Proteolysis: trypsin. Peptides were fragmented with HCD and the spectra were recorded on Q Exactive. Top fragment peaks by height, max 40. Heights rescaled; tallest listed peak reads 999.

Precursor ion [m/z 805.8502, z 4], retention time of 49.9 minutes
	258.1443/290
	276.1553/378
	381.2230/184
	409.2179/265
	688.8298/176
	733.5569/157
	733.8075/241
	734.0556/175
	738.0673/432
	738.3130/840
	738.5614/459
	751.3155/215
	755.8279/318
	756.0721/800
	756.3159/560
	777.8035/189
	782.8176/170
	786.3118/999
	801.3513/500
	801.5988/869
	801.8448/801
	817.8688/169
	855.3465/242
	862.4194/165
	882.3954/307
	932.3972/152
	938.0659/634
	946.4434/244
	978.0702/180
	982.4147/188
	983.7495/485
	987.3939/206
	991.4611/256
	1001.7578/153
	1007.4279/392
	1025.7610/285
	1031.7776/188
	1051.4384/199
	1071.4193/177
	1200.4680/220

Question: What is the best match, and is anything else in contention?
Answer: SLAHSDDESEEEKEEEEKQEEEKAEEK [very high, 99%]

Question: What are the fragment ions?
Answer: 276.1553: y2, 862.4194: y7, 991.4611: y8, 688.8298: y11^2, 817.8688: y13^2, 882.3954: y14^2, 946.4434: y15^2, 938.0659: y23^3, 983.7495: y24^3, 738.0673: y24^4, 1007.4279: y25^3, 409.2179: b4, 855.3465: b8, 1071.4193: b10, 1200.4680: b11, 987.3939: b17^2, 1051.4384: b18^2, 982.4147: b25^3, 258.1443: y2-18, 381.2230: a4, 801.3513: p-18^4, 801.5988: p-17^4, 738.3130: y24^4 isotope, 738.5614: y24^4 2nd isotope, 801.8448: p-17^4 isotope